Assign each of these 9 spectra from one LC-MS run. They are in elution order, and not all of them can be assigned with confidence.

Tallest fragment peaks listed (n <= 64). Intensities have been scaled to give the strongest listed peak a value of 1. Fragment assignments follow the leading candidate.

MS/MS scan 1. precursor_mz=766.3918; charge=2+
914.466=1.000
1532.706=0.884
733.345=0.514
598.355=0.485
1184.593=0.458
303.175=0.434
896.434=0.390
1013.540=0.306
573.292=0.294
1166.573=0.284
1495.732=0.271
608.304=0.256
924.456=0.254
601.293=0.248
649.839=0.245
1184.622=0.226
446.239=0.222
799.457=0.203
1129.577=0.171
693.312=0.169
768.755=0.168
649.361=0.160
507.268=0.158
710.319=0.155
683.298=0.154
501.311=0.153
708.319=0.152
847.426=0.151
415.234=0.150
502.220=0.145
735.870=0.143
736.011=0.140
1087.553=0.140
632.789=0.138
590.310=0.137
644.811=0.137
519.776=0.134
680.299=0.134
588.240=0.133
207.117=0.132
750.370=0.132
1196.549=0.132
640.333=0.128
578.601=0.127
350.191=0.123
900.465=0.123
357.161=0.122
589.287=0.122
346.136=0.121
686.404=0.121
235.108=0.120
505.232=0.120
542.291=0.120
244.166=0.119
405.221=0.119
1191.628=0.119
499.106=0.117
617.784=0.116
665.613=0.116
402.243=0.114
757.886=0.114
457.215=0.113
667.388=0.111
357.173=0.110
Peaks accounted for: 303.175 y_3 | 402.243 y_4 | 501.311 y_5 | 598.355 y_6 | 914.466 y_9 | 1013.540 y_10 | 507.268 y_10++ | 1184.593 y_12 | 235.108 b_2 | 733.345 b_7 | 667.388 y_7-H2O | 1166.573 y_12-H2O | 640.333 y_13-H2O++ | 502.220 b_5-NH3 | 601.293 b_6-NH3 | 757.886 p-NH3++
Proposed peptide: SFIGNVDNSPVVAGR (confidence 99%)
Monoisotopic mass: 1530.7791 Da

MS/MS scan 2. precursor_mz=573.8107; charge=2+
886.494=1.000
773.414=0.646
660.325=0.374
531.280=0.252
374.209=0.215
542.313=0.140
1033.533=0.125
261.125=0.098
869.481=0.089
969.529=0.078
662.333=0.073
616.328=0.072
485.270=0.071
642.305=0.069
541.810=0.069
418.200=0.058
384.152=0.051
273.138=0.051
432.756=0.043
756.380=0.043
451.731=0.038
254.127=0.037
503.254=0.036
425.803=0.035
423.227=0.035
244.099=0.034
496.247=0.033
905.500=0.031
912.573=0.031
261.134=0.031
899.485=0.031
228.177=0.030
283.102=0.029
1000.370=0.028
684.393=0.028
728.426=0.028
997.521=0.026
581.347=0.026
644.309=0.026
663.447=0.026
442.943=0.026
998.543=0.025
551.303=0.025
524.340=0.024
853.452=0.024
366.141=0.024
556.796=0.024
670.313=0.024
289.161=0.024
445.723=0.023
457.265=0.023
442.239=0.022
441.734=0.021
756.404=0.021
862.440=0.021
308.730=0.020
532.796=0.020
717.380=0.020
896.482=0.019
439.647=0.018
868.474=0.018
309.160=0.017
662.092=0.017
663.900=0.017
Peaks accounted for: 289.161 y_2 | 418.200 y_3 | 531.280 y_4 | 660.325 y_5 | 773.414 y_6 | 886.494 y_7 | 1033.533 y_8 | 261.125 b_2 | 374.209 b_3 | 616.328 b_5 | 642.305 y_5-H2O | 756.380 y_6-NH3 | 868.474 y_7-H2O | 869.481 y_7-NH3 | 969.529 y_8-CH4SO | 541.810 p-CH4SO++
Proposed peptide: LM[Oxidation]LLELENR (confidence 99%)
Monoisotopic mass: 1145.6114 Da

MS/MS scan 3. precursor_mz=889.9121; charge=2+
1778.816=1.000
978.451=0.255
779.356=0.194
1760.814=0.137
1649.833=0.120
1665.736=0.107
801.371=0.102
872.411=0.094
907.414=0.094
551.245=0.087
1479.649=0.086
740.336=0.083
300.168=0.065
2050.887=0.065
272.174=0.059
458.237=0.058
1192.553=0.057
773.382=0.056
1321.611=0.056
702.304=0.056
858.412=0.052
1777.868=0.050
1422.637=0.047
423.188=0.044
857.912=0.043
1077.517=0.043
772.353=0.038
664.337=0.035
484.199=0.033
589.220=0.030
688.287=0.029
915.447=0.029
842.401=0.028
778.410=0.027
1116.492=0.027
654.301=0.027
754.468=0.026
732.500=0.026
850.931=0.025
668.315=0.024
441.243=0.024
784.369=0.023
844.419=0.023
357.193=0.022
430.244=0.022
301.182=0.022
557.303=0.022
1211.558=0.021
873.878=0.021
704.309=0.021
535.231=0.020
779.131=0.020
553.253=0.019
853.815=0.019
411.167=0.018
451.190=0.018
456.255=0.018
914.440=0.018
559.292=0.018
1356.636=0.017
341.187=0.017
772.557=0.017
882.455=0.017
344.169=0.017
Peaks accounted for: 423.188 y_3 | 551.245 y_4 | 664.337 y_5 | 779.356 y_6 | 907.414 y_7 | 978.451 y_8 | 1077.517 y_9 | 1192.553 y_10 | 1422.637 y_12 | 1479.649 y_13 | 740.336 y_13++ | 1665.736 y_14 | 300.168 b_2 | 357.193 b_3 | 458.237 b_4 | 702.304 b_6 | 801.371 b_7 | 872.411 b_8 | 1356.636 b_12 | 1211.558 b_11-NH3 | 272.174 a_2 | 430.244 a_4 | 773.382 a_7 | 844.419 a_8 | 857.912 p-CH4SO++ | 1778.816 p | 858.412 p-CH4SO++ isotope
Proposed peptide: LWGTEDVAQDIQEM[Oxidation]K (confidence 99%)
Monoisotopic mass: 1777.8193 Da

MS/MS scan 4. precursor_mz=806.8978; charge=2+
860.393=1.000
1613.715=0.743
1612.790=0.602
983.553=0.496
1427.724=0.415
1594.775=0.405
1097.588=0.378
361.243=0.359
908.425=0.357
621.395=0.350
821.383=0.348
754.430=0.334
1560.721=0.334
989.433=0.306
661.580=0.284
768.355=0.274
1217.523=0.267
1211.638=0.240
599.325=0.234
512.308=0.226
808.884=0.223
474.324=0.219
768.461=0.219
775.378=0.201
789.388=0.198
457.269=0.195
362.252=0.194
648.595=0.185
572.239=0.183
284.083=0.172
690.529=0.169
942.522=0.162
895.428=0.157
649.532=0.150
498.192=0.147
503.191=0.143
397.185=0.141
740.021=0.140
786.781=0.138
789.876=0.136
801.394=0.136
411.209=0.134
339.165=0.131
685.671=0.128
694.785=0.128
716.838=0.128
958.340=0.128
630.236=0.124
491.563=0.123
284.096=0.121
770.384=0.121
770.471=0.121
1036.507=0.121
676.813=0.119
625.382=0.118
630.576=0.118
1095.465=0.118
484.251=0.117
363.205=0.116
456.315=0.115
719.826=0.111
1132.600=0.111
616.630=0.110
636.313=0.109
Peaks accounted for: 361.243 y_3 | 474.324 y_4 | 621.395 y_5 | 768.461 y_6 | 983.553 y_8 | 1097.588 y_9 | 1211.638 y_10 | 456.315 y_4-H2O | 284.083 b_3-NH3 | 498.192 b_5-H2O | 1612.790 p
Proposed peptide: GQDTNNSQFFITLK (confidence 99%)
Monoisotopic mass: 1611.7893 Da

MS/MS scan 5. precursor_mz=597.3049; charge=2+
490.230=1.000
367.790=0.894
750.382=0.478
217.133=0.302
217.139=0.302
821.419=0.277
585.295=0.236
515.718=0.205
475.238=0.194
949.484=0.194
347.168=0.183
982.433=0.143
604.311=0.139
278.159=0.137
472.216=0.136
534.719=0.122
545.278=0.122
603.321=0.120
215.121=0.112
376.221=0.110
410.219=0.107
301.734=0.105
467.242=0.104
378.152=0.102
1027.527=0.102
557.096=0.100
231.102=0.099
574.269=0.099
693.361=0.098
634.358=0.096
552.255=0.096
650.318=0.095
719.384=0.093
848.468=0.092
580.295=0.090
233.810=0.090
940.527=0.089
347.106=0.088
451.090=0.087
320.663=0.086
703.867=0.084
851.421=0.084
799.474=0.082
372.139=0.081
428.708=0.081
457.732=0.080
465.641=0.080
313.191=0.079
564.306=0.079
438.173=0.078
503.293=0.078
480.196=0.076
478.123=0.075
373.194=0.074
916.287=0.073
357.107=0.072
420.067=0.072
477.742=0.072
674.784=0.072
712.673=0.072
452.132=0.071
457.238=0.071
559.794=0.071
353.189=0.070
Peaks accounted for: 490.230 y_4 | 603.321 y_5 | 750.382 y_6 | 821.419 y_7 | 949.484 y_8 | 475.238 y_8++ | 373.194 b_3 | 472.216 y_4-H2O | 585.295 y_5-H2O | 574.269 b_5-NH3 | 217.139 a_2 | 347.168 QAF internal
Proposed peptide: MLQAFLPDMK (confidence 99%)
Monoisotopic mass: 1192.5984 Da

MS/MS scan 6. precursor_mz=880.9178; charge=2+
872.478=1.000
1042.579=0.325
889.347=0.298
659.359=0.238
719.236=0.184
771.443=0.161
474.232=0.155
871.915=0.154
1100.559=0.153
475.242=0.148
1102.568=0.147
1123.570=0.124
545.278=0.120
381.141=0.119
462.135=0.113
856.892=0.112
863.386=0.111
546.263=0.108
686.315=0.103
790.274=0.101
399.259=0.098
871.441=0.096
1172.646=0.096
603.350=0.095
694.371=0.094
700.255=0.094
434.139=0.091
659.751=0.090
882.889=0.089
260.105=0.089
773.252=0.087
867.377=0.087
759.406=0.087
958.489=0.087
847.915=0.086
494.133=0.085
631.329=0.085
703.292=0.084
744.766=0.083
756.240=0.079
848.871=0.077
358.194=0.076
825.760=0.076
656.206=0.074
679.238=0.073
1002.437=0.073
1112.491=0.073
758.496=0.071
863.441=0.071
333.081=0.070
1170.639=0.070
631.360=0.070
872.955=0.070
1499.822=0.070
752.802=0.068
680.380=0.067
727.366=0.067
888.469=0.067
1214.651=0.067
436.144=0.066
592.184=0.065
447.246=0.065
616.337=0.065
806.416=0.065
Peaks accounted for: 631.329 y_5 | 759.406 y_6 | 872.478 y_7 | 1042.579 y_9 | 1170.639 y_10 | 462.135 b_3 | 719.236 b_5 | 790.274 b_6 | 889.347 b_7 | 1002.437 b_8 | 773.252 b_6-NH3 | 1112.491 b_9-H2O | 434.139 a_3 | 871.915 p-H2O++
Proposed peptide: C[Carbamidomethyl]DWEQAVLQDELVR (confidence 99%)
Monoisotopic mass: 1759.8199 Da

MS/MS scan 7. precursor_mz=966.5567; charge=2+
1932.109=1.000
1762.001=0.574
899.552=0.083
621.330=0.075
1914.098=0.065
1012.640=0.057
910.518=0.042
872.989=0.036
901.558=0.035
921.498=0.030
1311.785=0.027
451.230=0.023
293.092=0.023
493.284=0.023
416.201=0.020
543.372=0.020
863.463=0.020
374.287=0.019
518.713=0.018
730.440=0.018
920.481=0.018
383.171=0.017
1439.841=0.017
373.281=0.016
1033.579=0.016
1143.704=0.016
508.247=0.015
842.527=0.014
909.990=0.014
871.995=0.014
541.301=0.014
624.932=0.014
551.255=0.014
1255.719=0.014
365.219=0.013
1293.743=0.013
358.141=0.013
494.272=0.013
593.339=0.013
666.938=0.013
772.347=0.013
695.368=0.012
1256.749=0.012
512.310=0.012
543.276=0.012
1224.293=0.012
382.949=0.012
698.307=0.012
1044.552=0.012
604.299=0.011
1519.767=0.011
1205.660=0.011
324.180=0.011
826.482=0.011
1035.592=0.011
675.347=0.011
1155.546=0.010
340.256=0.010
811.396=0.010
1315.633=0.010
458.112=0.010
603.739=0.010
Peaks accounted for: 373.281 y_3 | 842.527 y_8 | 899.552 y_9 | 1012.640 y_10 | 1311.785 y_13 | 1439.841 y_14 | 1762.001 y_17 | 365.219 b_4 | 493.284 b_5 | 621.330 b_6 | 920.481 b_9 | 1033.579 b_10 | 872.989 y_17-NH3++ | 604.299 b_6-NH3 | 593.339 a_6 | 1932.109 p | 340.256 ILL internal | 451.230 PPQQ internal | 508.247 PPQQG internal
Proposed peptide: LGPPQQGLELGIGEGILLK (confidence 90%)
Monoisotopic mass: 1931.1092 Da

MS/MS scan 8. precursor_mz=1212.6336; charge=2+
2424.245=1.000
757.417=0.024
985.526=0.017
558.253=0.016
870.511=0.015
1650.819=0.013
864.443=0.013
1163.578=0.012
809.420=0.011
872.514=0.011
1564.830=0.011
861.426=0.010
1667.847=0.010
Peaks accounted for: 757.417 y_7 | 870.511 y_8 | 985.526 y_9 | 861.426 b_7 | 1667.847 b_14 | 1650.819 b_14-NH3 | 2424.245 p
Proposed peptide: VIYENEIHALWADLPPSTISR (confidence 60%); else none of these (confidence 40%)

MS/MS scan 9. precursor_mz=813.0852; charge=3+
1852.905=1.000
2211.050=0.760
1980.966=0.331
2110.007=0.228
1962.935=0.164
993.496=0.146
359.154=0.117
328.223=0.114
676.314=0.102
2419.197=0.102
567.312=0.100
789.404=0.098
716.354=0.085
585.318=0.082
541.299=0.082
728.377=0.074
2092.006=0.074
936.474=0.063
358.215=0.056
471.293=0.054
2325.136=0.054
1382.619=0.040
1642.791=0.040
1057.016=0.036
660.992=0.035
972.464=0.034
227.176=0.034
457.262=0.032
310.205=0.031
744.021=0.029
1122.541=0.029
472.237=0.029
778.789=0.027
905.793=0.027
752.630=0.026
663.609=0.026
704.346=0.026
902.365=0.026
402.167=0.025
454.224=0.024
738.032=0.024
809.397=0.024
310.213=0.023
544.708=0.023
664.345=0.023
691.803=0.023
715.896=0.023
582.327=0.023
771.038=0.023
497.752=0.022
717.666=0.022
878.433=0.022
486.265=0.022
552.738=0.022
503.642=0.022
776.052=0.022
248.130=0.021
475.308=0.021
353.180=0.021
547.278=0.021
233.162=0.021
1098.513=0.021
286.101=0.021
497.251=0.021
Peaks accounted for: 547.278 y_4 | 676.314 y_5 | 789.404 y_6 | 936.474 y_7 | 993.496 y_8 | 497.251 y_8++ | 1122.541 y_9 | 1382.619 y_11 | 691.803 y_11++ | 1642.791 y_13 | 878.433 y_14++ | 1852.905 y_15 | 1980.966 y_16 | 2110.007 y_17 | 2211.050 y_18 | 227.176 b_2 | 328.223 b_3 | 457.262 b_4 | 585.318 b_5 | 1962.935 y_16-H2O | 2092.006 y_17-H2O | 310.213 b_3-H2O | 567.312 b_5-H2O | 359.154 TEQ internal | 471.293 PLFI internal | 472.237 LTEQ internal | 497.752 y_8++ isotope
Proposed peptide: LLTEQPLFIEMEGFLEEDRK (confidence 99%)
Monoisotopic mass: 2436.2247 Da

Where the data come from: Sample from Bos taurus. Proteolysis was carried out with trypsin. MS instrument: timsTOF Pro.